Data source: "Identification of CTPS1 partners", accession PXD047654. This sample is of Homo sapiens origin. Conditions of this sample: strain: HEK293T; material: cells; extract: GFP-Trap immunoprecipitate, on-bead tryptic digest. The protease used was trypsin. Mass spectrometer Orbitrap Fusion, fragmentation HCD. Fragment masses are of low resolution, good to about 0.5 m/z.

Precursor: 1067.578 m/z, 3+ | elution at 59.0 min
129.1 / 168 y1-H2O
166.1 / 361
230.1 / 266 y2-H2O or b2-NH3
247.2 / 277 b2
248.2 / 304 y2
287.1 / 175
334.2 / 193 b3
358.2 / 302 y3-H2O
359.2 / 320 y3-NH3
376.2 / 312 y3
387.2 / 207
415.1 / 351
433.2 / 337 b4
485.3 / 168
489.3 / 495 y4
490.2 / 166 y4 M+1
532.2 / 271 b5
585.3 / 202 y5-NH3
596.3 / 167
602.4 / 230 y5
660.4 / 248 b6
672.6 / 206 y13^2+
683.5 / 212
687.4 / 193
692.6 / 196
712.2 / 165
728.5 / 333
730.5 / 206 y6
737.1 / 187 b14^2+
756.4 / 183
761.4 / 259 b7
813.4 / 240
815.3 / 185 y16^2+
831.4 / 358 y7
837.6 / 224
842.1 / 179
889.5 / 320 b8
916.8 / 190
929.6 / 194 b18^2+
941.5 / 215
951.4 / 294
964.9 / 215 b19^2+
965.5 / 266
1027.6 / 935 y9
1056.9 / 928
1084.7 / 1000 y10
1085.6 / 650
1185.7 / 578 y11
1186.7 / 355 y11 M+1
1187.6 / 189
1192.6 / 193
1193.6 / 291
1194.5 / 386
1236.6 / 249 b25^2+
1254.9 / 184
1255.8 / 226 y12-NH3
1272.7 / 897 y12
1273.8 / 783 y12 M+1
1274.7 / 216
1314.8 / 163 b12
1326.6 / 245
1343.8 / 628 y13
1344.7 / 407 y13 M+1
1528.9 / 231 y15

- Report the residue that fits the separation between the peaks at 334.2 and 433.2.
  Spacing 99.0 -> valine (V), residue mass 99.1.

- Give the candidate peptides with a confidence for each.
  VM(+15.99)SVVQTKPVQTSAVTGQASTGPVTQIIQTK (prob. 0.99)

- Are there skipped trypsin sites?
  Missed sites: 0.

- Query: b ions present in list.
  b2, b3, b4, b5, b6, b7, b8, b12, b14, b18, b19 and b25.